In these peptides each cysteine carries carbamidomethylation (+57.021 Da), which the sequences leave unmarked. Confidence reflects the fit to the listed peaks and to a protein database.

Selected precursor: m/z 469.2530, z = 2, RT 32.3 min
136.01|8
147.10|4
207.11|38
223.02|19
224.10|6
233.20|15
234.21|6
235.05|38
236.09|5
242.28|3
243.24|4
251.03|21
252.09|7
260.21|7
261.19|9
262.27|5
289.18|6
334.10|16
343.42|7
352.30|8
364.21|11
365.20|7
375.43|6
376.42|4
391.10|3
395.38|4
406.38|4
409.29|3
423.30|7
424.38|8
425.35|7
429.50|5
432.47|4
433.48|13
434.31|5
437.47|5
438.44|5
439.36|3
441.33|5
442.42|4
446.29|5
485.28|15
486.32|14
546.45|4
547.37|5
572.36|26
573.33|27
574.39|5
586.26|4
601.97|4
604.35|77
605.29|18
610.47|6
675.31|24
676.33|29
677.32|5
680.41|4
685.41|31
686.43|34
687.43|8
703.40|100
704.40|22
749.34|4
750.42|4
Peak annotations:
147.10,y1+ +K
446.29,y4+ +GIE
547.37,y5+ +T
604.35,y6+ +G
703.40,y7+ +V
235.05,b2+ +AY
334.10,b3+ +V
391.10,b4+ +G
586.26,y6-H2O+
207.11,a2+
136.01,immonium Y
605.29,y6+ M+1
704.40,y7+ M+1
Ranking: {"AYVGTGIEK": 0.98}
Mods: none
Elemental formula: C42H68N10O14
Monoisotopic mass: 936.4916 Da
Mass error: -0.2 ppm
Stretches of unproven order: A1-Y2, G6-E8

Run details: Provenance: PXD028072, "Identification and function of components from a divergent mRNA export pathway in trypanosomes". Sample origin: Trypanosoma cruzi Dm28c. Experimental condition: strain: Dm28c; genotype: wild type. The peptides come from proteins digested with trypsin. The instrument in this experiment was LTQ Orbitrap XL ETD. Fragment masses are of low resolution, good to about 0.5 m/z.